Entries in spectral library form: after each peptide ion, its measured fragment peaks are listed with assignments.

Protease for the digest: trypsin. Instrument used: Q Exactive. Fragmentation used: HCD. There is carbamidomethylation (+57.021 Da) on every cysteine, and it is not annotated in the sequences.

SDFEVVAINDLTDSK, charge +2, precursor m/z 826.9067
[1303.656, 6],
[1175.617, 8],
[1174.633, 22] "y11+",
[1145.570, 5],
[1075.561, 73] "y10+",
[1057.540, 6] "y10-H2O+",
[976.493, 77] "y9+",
[959.479, 4] "y9-H2O+ isotope",
[958.476, 4] "y9-H2O+",
[905.456, 44] "y8+",
[795.405, 4],
[794.417, 24],
[792.372, 41] "y7+",
[775.345, 6] "y7-NH3+",
[748.348, 5] "b7+",
[743.353, 4],
[678.327, 15] "y6+",
[677.310, 9] "b6+",
[649.282, 8],
[634.305, 5],
[578.245, 29] "b5+",
[563.302, 21] "y5+",
[560.237, 12] "b5-H2O+",
[550.250, 11] "a5+",
[542.224, 4],
[533.223, 12],
[527.284, 4],
[491.213, 4] "internal-DFEV",
[479.177, 62] "b4+",
[461.164, 14] "b4-H2O+",
[451.175, 12],
[450.217, 31] "y4+",
[433.170, 6],
[414.198, 14] "internal-AIND",
[392.145, 8] "internal-DFE",
[376.186, 23] "internal-FEV",
[357.176, 5],
[350.134, 43] "b3+",
[349.171, 15] "y3+",
[343.161, 14] "internal-IND",
[332.118, 5],
[331.162, 4] "y3-H2O+",
[322.140, 5] "a3+",
[310.175, 4],
[302.134, 5],
[299.172, 6] "internal-AIN",
[277.118, 60] "internal-FE",
[263.102, 7] "internal-DF",
[249.124, 11] "internal-FE-CO",
[235.106, 5] "internal-DF-CO",
[234.144, 17] "y2+",
[230.076, 6] "internal-ND",
[229.118, 9] "internal-EV",
[227.175, 8],
[203.066, 16] "b2+",
[201.123, 7] "internal-EV-CO",
[175.071, 5] "a2+",
[171.149, 5],
[157.061, 4],
[147.113, 7] "y1+",
[136.075, 7],
[129.102, 10] "y1-H2O+",
[120.081, 100] "imm. F",
[110.071, 4]
Assignment confidence: 0.99

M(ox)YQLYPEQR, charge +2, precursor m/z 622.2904
[1106.523, 13],
[1096.538, 9] "y8+",
[933.477, 41] "y7+",
[916.452, 18] "y7-NH3+",
[915.468, 6] "y7-H2O+",
[892.468, 3],
[807.441, 4],
[805.419, 62] "y6+",
[692.335, 62] "y5+",
[675.311, 6] "y5-NH3+",
[674.323, 3] "y5-H2O+",
[581.780, 6],
[581.278, 6],
[553.767, 4],
[552.247, 9] "b4+",
[529.272, 100] "y4+",
[512.245, 17] "y4-NH3+",
[495.220, 3],
[488.248, 5] "b4-CH4SO+",
[472.232, 5],
[458.237, 4] "y7-H2O++",
[439.164, 52] "b3+",
[433.209, 5],
[432.220, 4] "y3+",
[422.137, 4] "b3-NH3+",
[421.154, 5] "b3-H2O+",
[415.197, 8] "y3-NH3+",
[405.212, 4] "internal-YQL",
[388.188, 3],
[375.166, 22] "b3-CH4SO+",
[366.612, 3],
[358.141, 3],
[357.156, 3],
[355.161, 6] "internal-PEQ",
[347.171, 4],
[330.106, 6],
[328.131, 3],
[311.105, 23] "b2+",
[303.177, 47] "y2+",
[302.112, 3],
[292.129, 6] "internal-YQ",
[286.150, 7] "y2-NH3+",
[283.110, 60] "a2+",
[265.140, 4] "y4++",
[264.133, 4] "internal-YQ-CO",
[247.107, 8] "b2-CH4SO+",
[242.149, 4] "internal-QL",
[241.094, 5],
[240.134, 3],
[232.140, 10],
[227.103, 5] "internal-PE",
[219.112, 30],
[214.155, 3] "internal-QL-CO",
[202.086, 5],
[197.128, 3],
[191.081, 3],
[175.119, 23] "y1+",
[174.091, 6],
[170.060, 4],
[158.093, 3] "y1-NH3+",
[148.043, 3],
[136.075, 22] "imm. Y",
[130.065, 10],
[130.032, 3]
Assignment confidence: 0.99

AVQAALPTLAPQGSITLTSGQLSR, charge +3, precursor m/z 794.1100
[1446.767, 6],
[1444.773, 28] "y14+",
[1219.672, 16] "y12+",
[1162.631, 6] "y11+",
[1075.609, 9] "y10+",
[1012.552, 9],
[985.565, 17],
[962.526, 41] "y9+",
[861.477, 15] "y8+",
[778.853, 5],
[771.828, 5],
[764.839, 6],
[764.350, 12],
[762.843, 6],
[761.860, 5],
[756.828, 5],
[754.341, 6],
[748.395, 34] "y7+",
[747.360, 7],
[743.439, 6],
[740.340, 5],
[722.890, 16] "y14++",
[721.320, 10],
[713.879, 5] "y14-H2O++",
[706.324, 6],
[647.347, 20] "y6+",
[572.144, 6],
[571.139, 5],
[560.314, 15] "y5+",
[554.332, 16] "b6+",
[520.749, 7],
[516.311, 6],
[465.244, 5],
[455.261, 7],
[441.245, 27] "b5+",
[438.234, 5],
[426.270, 5],
[403.228, 12],
[383.228, 12] "internal-ALPT",
[370.212, 14] "b4+",
[367.196, 5],
[355.233, 7],
[352.160, 7],
[342.176, 5],
[327.203, 5],
[325.149, 5],
[313.188, 8],
[312.191, 12] "internal-LPT",
[299.170, 15] "b3+",
[294.181, 10] "internal-LPT-H2O",
[288.202, 100],
[283.138, 7] "internal-PQG",
[271.140, 8] "internal-QAA",
[262.150, 6] "y2+",
[256.165, 5] "internal-AAL",
[226.118, 16] "internal-PQ",
[215.139, 7] "internal-TL",
[200.102, 7] "internal-QA",
[199.108, 6] "internal-PT",
[181.097, 5] "internal-PT-H2O",
[175.119, 26] "y1+",
[171.113, 10] "b2+",
[143.118, 8] "a2+",
[115.087, 5]
Assignment confidence: 0.99

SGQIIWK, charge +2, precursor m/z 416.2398
[744.438, 3] "y6+",
[720.366, 22],
[670.391, 3] "y5-NH3+",
[631.374, 3],
[607.282, 67],
[590.256, 4],
[589.272, 2],
[559.360, 7] "y4+",
[532.306, 3],
[492.255, 100],
[475.226, 5],
[474.247, 3],
[446.276, 8] "y3+",
[386.201, 3] "b4+",
[346.974, 4],
[345.976, 11],
[344.975, 4],
[342.202, 6],
[335.207, 5],
[333.191, 27] "y2+",
[329.192, 26],
[325.811, 3],
[316.164, 5] "y2-NH3+",
[315.180, 2] "y2-H2O+",
[312.166, 24],
[300.170, 5],
[299.171, 3],
[298.155, 3],
[288.168, 4],
[273.119, 10] "b3+",
[272.175, 3],
[269.160, 4],
[251.101, 4],
[244.165, 3],
[242.149, 2],
[232.140, 3],
[229.118, 3],
[227.175, 12],
[215.112, 2],
[214.154, 2],
[201.123, 5],
[199.180, 61],
[197.128, 3],
[186.087, 6],
[185.164, 2],
[175.119, 20],
[173.128, 9],
[172.107, 3],
[170.059, 2],
[162.087, 5],
[159.091, 10] "imm. W",
[158.092, 3],
[155.081, 3],
[147.112, 11] "y1+",
[145.061, 13] "b2+",
[141.102, 3],
[136.075, 6],
[130.086, 8] "y1-NH3+",
[130.065, 3],
[129.102, 8] "y1-H2O+",
[129.065, 2],
[120.080, 2],
[117.066, 8] "a2+",
[112.086, 2]
Assignment confidence: 0.99

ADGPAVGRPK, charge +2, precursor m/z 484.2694
[823.370, 11],
[781.469, 18] "y8+",
[766.344, 6],
[724.447, 19] "y7+",
[679.314, 22],
[627.393, 58] "y6+",
[622.292, 14],
[556.355, 68] "y5+",
[499.299, 6],
[457.287, 100] "y4+",
[448.751, 6] "y9++",
[448.216, 3],
[440.259, 5] "y4-NH3+",
[436.214, 32],
[428.261, 5],
[403.183, 4],
[400.266, 4] "y3+",
[394.173, 6] "b5-H2O+",
[391.236, 26] "y8++",
[384.237, 4] "internal-AVGR",
[373.719, 3],
[366.177, 6],
[362.726, 44] "y7++",
[349.186, 9],
[341.146, 7] "b4+",
[333.155, 3],
[329.193, 11],
[325.188, 4] "internal-GPAV",
[323.135, 14] "b4-H2O+",
[321.154, 5],
[313.197, 6] "internal-VGR",
[298.676, 3],
[297.190, 12],
[295.139, 10],
[270.108, 8] "internal-DGP",
[268.165, 3] "internal-PAV",
[262.149, 3],
[255.146, 4],
[252.098, 6],
[244.165, 13] "y2+",
[244.093, 7] "b3+",
[226.118, 21] "internal-GPA",
[226.082, 3] "b3-H2O+",
[214.129, 7] "internal-GR",
[197.103, 4],
[187.071, 18] "b2+",
[184.071, 7],
[175.119, 8],
[169.097, 13] "internal-PA",
[159.092, 8],
[159.076, 8] "a2+",
[155.081, 24] "internal-GP",
[147.113, 5] "y1+",
[145.060, 14],
[141.102, 7] "internal-PA-CO",
[141.066, 9],
[139.050, 6],
[129.102, 7] "y1-H2O+",
[127.086, 22] "internal-GP-CO",
[127.050, 6],
[117.066, 7],
[115.087, 4],
[112.087, 3] "imm. R-NH3",
[110.072, 6]
Assignment confidence: 0.99